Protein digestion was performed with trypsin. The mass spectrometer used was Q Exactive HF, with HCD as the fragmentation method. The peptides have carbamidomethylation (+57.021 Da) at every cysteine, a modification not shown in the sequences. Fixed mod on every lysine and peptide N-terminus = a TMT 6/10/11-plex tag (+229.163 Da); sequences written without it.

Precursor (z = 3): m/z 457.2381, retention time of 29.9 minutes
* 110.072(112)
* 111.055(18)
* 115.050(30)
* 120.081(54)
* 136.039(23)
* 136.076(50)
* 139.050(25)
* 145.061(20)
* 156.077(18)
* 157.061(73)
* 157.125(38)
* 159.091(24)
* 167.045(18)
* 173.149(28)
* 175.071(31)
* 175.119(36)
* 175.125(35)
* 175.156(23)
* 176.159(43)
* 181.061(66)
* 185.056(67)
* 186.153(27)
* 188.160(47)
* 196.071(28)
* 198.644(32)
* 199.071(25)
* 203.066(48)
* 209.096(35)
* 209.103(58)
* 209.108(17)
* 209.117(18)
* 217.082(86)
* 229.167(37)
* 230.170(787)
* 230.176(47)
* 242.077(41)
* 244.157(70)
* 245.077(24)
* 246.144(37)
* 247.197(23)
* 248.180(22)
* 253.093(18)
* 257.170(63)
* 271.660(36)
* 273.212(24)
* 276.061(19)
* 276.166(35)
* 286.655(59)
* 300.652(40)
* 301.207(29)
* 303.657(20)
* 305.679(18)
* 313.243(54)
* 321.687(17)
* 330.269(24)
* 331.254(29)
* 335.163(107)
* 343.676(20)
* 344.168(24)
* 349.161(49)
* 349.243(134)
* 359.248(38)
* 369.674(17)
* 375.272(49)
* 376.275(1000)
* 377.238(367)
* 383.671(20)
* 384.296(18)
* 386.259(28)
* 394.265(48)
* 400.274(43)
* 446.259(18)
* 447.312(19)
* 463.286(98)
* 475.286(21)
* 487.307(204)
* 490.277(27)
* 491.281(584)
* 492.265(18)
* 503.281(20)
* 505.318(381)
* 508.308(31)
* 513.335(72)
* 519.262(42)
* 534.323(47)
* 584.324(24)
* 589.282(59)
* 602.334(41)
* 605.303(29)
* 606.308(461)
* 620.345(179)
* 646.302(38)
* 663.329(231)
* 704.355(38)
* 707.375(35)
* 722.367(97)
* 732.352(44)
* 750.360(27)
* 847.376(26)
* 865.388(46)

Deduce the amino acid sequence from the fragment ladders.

Precursor m/z 457.2381, charge 3+, neutral mass 1368.692 Da.

y-ion series, C-terminus onward, starting at 19.018 (water plus a proton):
y1 376.275: +357.257 = K(+229.16)
y2 505.318: +129.043 = E
y3 620.345: +115.027 = D
y4 707.375: +87.030 = S
Difference between MH+ and the last y ion: 662.32 = a gap, left open

From a start of one proton (1.007), the b ions read from the N-terminal end:
b1 377.238: +376.231 = F with the terminal +229.16
b2 491.281: +114.043 = N
b3 606.308: +115.027 = D
b4 663.329: +57.021 = G
b5 750.360: +87.031 = S
b6 865.388: +115.028 = D
MH+ less water exceeds the last b ion by 486.30, corresponding to tentatively E + K(+229.16), order unknown

The matched peptide reads FNDGSDEK and has a calculated mass of 1368.693 Da.

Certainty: 0.99
Peaks accounted for: 120.081 (imm F); 145.061 (internal GS); 175.071 (internal SD-CO); 185.056 (internal SD-H2O); 203.066 (internal SD); 217.082 (internal DE-CO); 230.170 (whole tag); 244.157 (y2-H2O(2+)); 245.077 (internal DE); 349.243 (a1); 359.248 (y1-NH3); 376.275 (y1); 377.238 (b1); 463.286 (a2); 487.307 (y2-H2O); 491.281 (b2); 505.318 (y2); 589.282 (b3-NH3); 602.334 (y3-H2O); 606.308 (b3); 620.345 (y3); 646.302 (b4-NH3); 663.329 (b4); 707.375 (y4); 722.367 (a5); 732.352 (b5-H2O); 750.360 (b5); 847.376 (b6-H2O); 865.388 (b6)